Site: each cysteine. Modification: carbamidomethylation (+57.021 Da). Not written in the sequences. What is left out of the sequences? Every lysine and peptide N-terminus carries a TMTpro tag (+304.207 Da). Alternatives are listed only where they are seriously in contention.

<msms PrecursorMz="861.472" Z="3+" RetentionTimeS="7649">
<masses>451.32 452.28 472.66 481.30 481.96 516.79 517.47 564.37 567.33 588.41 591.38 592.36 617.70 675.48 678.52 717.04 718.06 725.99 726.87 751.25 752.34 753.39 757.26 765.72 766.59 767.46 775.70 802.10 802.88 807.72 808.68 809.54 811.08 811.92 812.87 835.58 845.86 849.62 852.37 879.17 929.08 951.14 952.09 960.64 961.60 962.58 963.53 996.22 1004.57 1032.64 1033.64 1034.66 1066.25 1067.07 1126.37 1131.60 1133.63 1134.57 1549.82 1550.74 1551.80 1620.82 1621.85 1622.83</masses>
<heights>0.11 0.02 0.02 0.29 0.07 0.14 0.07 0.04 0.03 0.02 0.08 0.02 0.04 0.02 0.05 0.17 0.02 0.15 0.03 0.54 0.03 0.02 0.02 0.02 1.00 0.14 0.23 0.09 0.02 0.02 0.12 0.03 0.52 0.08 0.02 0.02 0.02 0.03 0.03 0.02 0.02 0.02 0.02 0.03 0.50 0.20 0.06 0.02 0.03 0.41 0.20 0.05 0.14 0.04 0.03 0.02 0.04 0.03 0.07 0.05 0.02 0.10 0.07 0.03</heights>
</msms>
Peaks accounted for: {"451.32": "y1", "961.60": "y5", "481.30": "y5++", "1032.64": "y6", "516.79": "y6++", "564.37": "b3", "775.70": "b12++", "1621.85": "b13", "811.08": "b13++", "452.28": "y1 M+1", "962.58": "y5 M+1", "1033.64": "y6 M+1", "1622.83": "b13 M+1"}
Top hit: ATSDEVLQSDLSAHYIPK (weak)
Observed mass: 2581.394 Da

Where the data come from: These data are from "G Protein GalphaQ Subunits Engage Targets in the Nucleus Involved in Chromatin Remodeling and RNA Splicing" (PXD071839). Biological source: Homo sapiens. The sample: strain: HEK293A; material: cells; extract: streptavidin pulldown of biotinylated proteins; multiplexed conditions: Galphaq(Q209L)-TurboID, Galphaq(wild type)-TurboID, TurboID-CaaX control. Cleaved with trypsin. Mass spectrometer: Orbitrap Fusion. Fragmentation method: CID. Fragment tolerance: 0.5 m/z.